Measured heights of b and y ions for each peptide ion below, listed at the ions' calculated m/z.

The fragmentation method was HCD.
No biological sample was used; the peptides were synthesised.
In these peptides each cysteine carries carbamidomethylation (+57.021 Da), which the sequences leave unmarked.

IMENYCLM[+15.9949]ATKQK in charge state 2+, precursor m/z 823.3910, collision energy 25
147.1128 [5.77] <y1>
245.1318 [31.79] <b2>
275.1714 [23.73] <y2>
374.1744 [8.83] <b3>
403.2664 [19.54] <y3>
488.2173 [14.09] <b4>
504.3140 [16.16] <y4>
575.3511 [22.14] <y5>
636.8074 [50.10] <y10++>
651.2807 [17.14] <b5>
701.3287 [100.00] <y11++>
722.3865 [17.13] <y6>
766.8489 [72.22] <y12++>
835.4706 [18.23] <y7>
995.5012 [56.20] <y8>
1071.4308 [5.83] <b8>
1142.4679 [5.08] <b9>
1158.5646 [33.67] <y9>
1272.6075 [26.66] <y10>
1401.6501 [23.65] <y11>

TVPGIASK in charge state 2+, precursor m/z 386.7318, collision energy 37
147.1128 [42.85] <y1>
201.1234 [29.47] <b2>
234.1448 [62.45] <y2>
286.6738 [37.74] <y6++>
305.1819 [100.00] <y3>
355.1976 [2.17] <b4>
418.2660 [20.39] <y4>
475.2875 [70.46] <y5>
572.3402 [64.36] <y6>

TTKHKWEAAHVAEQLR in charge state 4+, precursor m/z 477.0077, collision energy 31
175.1190 [7.52] <y1>
203.1026 [9.49] <b2>
234.6319 [0.41] <b4++>
288.2030 [5.66] <y2>
298.6794 [8.64] <b5++>
308.6743 [1.64] <y5++>
331.1976 [1.94] <b3>
358.2085 [4.74] <y6++>
391.7190 [5.19] <b6++>
397.5403 [14.62] <b10+++>
416.2616 [17.58] <y3>
426.7379 [17.44] <y7++>
430.5632 [2.85] <b11+++>
437.2264 [1.17] <y11+++>
454.2422 [3.11] <b12+++>
456.2403 [2.25] <b7++>
462.2565 [5.60] <y8++>
468.2565 [5.43] <b4>
479.9247 [6.35] <y12+++>
491.7589 [1.92] <b8++>
497.2564 [1.55] <b13+++>
497.7751 [10.49] <y9++>
525.6111 [28.49] <y13+++>
527.2775 [18.68] <b9++>
545.3042 [49.41] <y4>
562.2964 [17.61] <y10++>
568.3094 [18.19] <y14+++>
595.8069 [51.27] <b10++>
601.9919 [14.60] <y15+++>
616.3413 [100.00] <y5>
645.3411 [1.73] <b11++>
655.3360 [16.14] <y11++>
680.8597 [0.90] <b12++>
715.4097 [26.98] <y6>
719.3835 [8.95] <y12++>
745.3810 [1.06] <b13++>
787.9130 [4.93] <y13++>
809.4102 [0.79] <b14++>
852.4686 [5.14] <y7>
923.5057 [1.81] <y8>
982.5105 [0.65] <b8>
994.5428 [1.94] <y9>
1053.5476 [2.68] <b9>
1123.5854 [1.36] <y10>
1309.6648 [1.07] <y11>

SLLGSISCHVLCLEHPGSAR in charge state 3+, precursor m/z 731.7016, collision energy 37
175.1190 [10.27] <y1>
201.1234 [64.84] <b2>
244.1348 [4.63] <y5++>
246.1561 [3.37] <y2>
312.6642 [4.80] <y6++>
314.2074 [5.21] <b3>
333.1881 [2.53] <y3>
371.2289 [2.74] <b4>
390.2096 [8.66] <y4>
433.7276 [0.92] <y8++>
458.2609 [1.78] <b5>
487.2623 [100.00] <y5>
513.7429 [3.49] <y9++>
570.2849 [3.67] <y10++>
619.8192 [3.46] <y11++>
624.3212 [39.77] <y6>
664.3285 [0.97] <b12++>
688.3486 [15.71] <y12++>
753.3638 [18.42] <y7>
768.3640 [7.38] <y13++>
811.8799 [13.72] <y14++>
866.4479 [15.70] <y8>
868.4220 [4.98] <y15++>
911.9380 [5.86] <y16++>
940.4487 [19.59] <y17++>
955.4666 [1.51] <b9>
996.9907 [11.91] <y18++>
1026.4785 [30.30] <y9>
1054.5350 [1.01] <b10>
1139.5626 [49.39] <y10>
1238.6310 [21.31] <y11>
1375.6899 [7.06] <y12>
1535.7206 [2.10] <y13>
1569.7764 [0.63] <b14>
1622.7526 [2.73] <y14>

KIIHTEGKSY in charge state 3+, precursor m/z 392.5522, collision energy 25
182.0812 [92.43] <y1>
242.1863 [5.43] <b2>
246.6683 [17.27] <b4++>
269.1132 [23.79] <y2>
297.1921 [10.08] <b5++>
342.6636 [35.55] <y6++>
355.2704 [7.97] <b3>
361.7134 [7.19] <b6++>
397.2082 [2.55] <y3>
411.1931 [38.53] <y7++>
467.7351 [79.25] <y8++>
492.3293 [23.14] <b4>
497.7876 [20.75] <b9++>
524.2771 [100.00] <y9++>
583.2722 [20.25] <y5>
684.3199 [25.32] <y6>
779.4410 [5.83] <b7>
821.3788 [9.08] <y7>